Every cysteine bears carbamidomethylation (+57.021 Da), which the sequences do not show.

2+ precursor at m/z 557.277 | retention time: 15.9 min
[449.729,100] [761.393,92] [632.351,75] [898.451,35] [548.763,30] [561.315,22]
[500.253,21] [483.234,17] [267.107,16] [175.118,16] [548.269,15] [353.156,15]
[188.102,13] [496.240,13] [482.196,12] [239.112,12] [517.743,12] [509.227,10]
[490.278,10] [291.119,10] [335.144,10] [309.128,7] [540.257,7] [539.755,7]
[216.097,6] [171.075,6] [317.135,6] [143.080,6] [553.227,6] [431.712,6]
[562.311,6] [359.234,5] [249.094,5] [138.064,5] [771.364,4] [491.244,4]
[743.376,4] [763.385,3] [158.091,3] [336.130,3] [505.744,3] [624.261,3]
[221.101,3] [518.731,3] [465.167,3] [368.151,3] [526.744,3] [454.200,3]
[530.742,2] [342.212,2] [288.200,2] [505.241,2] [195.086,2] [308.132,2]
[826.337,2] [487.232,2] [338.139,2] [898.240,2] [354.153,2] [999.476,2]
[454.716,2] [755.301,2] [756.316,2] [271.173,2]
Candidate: NTHEAAMALR
Reliability: confident
Next best: n/a
PTMs: none
Theoretical neutral mass: 1112.5397 Da
Intensity explained: 76%
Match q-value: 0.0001
Taxon: Caenorhabditis elegans
Measured neutral mass: 1112.539 Da
Residues the ladder does not order: none
Fragment annotation:
[449.729,100](y8^2+) [761.393,92](y7) [632.351,75](y6) [898.451,35](y8) [548.763,30](prec-NH3^2+) [561.315,22](y5)
[500.253,21](y9^2+) [483.234,17](n/a) [267.107,16](int(HE)) [175.118,16](y1) [548.269,15](prec-H2O^2+) [353.156,15](b3)
[188.102,13](a2) [496.240,13](n/a) [482.196,12](b4) [239.112,12](int(TH)) [517.743,12](n/a) [509.227,10](n/a)
[490.278,10](y4) [291.119,10](n/a) [335.144,10](b3-H2O) [309.128,7](n/a) [540.257,7](n/a) [539.755,7](n/a)
[216.097,6](b2) [171.075,6](n/a) [317.135,6](n/a) [143.080,6](int(AA)) [553.227,6](n/a) [431.712,6](n/a)
[562.311,6](n/a) [359.234,5](y3) [249.094,5](n/a) [138.064,5](n/a) [771.364,4](n/a) [491.244,4](y9-H2O^2+)
[743.376,4](y7-H2O) [763.385,3](n/a) [158.091,3](y1-NH3) [336.130,3](b3-NH3) [505.744,3](n/a) [624.261,3](n/a)
[221.101,3](int(TH-H2O)) [518.731,3](n/a) [465.167,3](b4-NH3) [368.151,3](int(THE)) [526.744,3](n/a) [454.200,3](a4)
[530.742,2](n/a) [342.212,2](y3-NH3) [288.200,2](y2) [505.241,2](n/a) [195.086,2](n/a) [308.132,2](n/a)
[826.337,2](n/a) [487.232,2](n/a) [338.139,2](n/a) [898.240,2](n/a) [354.153,2](n/a) [999.476,2](n/a)
[454.716,2](n/a) [755.301,2](n/a) [756.316,2](n/a) [271.173,2](y2-NH3)

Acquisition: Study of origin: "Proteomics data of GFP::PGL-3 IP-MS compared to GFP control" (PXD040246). Origin (species): Caenorhabditis elegans. Recorded for this sample: material: embryos; treatment: heat stress (26 °C); extract: GFP-Trap immunoprecipitation. Proteins were cut into peptides with trypsin. Instrument used: Orbitrap Exploris 480. Fragmentation used: HCD.